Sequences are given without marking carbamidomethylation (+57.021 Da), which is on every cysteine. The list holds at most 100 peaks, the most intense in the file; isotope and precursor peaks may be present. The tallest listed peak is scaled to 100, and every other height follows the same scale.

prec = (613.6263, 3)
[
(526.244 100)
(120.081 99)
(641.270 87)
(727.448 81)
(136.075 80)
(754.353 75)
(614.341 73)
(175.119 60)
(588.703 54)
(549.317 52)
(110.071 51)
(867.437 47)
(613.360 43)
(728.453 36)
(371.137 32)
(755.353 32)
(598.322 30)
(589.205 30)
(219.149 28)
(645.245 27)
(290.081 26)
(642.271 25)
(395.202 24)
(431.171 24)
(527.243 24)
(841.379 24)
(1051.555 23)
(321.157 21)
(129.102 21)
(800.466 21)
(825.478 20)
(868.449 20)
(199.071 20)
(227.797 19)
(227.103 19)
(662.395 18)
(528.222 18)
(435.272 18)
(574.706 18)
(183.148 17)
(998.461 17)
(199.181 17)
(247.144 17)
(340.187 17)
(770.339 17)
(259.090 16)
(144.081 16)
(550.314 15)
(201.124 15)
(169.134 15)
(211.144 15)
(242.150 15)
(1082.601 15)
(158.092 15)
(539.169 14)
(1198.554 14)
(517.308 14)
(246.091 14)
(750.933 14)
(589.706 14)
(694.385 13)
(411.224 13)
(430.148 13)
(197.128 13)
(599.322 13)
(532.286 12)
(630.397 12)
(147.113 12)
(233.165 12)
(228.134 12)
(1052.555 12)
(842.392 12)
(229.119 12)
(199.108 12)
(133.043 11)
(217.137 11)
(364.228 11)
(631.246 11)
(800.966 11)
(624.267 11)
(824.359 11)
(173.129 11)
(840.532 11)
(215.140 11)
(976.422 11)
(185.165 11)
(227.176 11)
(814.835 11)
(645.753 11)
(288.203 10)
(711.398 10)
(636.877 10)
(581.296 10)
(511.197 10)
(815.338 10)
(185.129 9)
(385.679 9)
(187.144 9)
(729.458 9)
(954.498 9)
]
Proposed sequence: MNANPLEAMLLDMGYR
Confidence: almost certain, 99%
Mods: none
Formula: C78H127N21O24S3
Monoisotopic mass: 1837.8525 Da
Precursor error: +2.5 ppm
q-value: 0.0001
From protein: WD and tetratricopeptide repeats protein 1 (Wdtc1, Q80ZK9)
Location: 635-650
Protein's organism: Mus musculus
Stretches of unproven order: M1-N2, A3-N4, G14-Y15
Fragment annotation:
136.075 immonium Y
158.092 y1-NH3
175.119 y1
246.091 b2
321.157 y2-NH3
340.187 internal PLE
395.202 y3
411.224 internal PLEA
431.171 b4
511.197 b5-NH3
526.244 y4
527.243 y4 isotope
528.222 b5
641.270 y5
642.271 y5 isotope
754.353 y6
755.353 y6 isotope
770.339 b7
824.359 b8-NH3
841.379 b8
867.437 y7
998.461 y8
1198.554 y10

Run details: This sample is of Mus musculus origin. Proteins were digested with trypsin. Instrument: Orbitrap Exploris 480; fragmentation: HCD.